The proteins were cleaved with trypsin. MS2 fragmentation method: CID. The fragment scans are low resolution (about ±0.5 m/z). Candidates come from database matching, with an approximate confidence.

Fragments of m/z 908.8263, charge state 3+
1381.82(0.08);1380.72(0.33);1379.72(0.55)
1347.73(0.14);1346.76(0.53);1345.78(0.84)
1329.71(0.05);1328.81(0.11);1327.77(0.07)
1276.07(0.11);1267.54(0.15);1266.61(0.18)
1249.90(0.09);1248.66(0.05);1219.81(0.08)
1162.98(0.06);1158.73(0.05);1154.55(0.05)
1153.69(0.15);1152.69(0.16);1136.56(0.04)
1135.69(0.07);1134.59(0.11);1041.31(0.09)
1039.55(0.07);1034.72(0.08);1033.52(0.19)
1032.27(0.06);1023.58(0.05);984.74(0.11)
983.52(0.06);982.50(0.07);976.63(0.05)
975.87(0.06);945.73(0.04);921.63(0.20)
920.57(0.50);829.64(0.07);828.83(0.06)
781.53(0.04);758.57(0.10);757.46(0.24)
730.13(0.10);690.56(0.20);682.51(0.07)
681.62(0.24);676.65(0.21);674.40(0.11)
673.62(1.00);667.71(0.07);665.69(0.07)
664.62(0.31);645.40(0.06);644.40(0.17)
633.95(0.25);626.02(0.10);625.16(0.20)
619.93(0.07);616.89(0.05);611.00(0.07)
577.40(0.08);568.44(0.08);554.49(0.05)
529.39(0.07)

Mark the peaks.
529.39 is y4 | 644.40 is y5 | 757.46 is y6 | 920.57 is y7 | 1033.52 is y8 | 1345.78 is y11 | 673.62 is y11++ | 945.73 is y17++ | 1249.90 is y23++ | 982.50 is b9 | 1039.55 is b10 | 1152.69 is b11 | 1266.61 is b13 | 633.95 is b13++ | 1379.72 is b14 | 690.56 is b14++ | 984.74 is b19++ | 1041.31 is b20++ | 1276.07 is b24++ | 1327.77 is y11-H2O | 1328.81 is y11-NH3 | 730.13 is y12++ or b15-H2O++ | 1134.59 is y9 or b11-H2O | 645.40 is y5 iso1 | 921.63 is y7 iso1 | 983.52 is b9 iso1 | 1034.72 is y8 iso1 | 1153.69 is b11 iso1 | 1267.54 is b13 iso1 | 1329.71 is y11-NH3 iso1 | 1346.76 is y11 iso1 | 1380.72 is b14 iso1

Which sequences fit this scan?
ILADHNGNFGLGGLPNTLYLDQLLR
Reliability: very strong

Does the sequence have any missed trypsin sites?
Count: 0.

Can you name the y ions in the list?
y4, y5, y6, y7, y8, y11, y17 and y23.

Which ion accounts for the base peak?
m/z 673.62 is labelled y11++, which refers to the last 11 residues (PNTLYLDQLLR), charge 2+.

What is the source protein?
PLD phosphodiesterase domain-containing protein (Bd3603, Q6MHE6, Bdellovibrio bacteriovorus), residues 530 to 554.